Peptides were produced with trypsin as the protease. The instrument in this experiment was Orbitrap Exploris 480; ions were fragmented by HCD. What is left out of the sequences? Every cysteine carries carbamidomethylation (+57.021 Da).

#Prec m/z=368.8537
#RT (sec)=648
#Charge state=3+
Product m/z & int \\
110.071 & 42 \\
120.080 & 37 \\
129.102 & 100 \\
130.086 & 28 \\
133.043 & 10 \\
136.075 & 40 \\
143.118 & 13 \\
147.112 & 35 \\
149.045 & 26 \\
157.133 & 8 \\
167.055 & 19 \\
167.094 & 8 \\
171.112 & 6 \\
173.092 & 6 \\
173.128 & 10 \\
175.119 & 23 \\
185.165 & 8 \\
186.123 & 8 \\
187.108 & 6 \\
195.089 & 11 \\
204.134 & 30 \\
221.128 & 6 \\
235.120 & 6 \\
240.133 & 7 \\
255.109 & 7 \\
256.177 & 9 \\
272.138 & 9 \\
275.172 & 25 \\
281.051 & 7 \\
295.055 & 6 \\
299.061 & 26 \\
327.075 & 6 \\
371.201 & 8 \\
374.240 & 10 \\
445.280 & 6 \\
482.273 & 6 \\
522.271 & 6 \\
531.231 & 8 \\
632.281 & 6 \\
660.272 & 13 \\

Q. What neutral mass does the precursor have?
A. Result 1103.539 Da; calc: (m/z − 1.00728) × 3.

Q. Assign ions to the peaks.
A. y1 +K = 147.112, y2 +G = 204.134, y3 +A = 275.172, y4 +V = 374.240, y5 +A = 445.280, b2 +DR = 272.138, b3 +V = 371.201, b4 +C = 531.231, b5 +E = 660.272, y1-H2O = 129.102, y1-NH3 = 130.086, y2-H2O = 186.123, y2-NH3 = 187.108, b2-NH3 = 255.109, a5 = 632.281, imm(C(cam)) = 133.043

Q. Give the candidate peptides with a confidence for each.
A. DRVCEAVAGK - 99%

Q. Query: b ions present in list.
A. b2, b3, b4 and b5.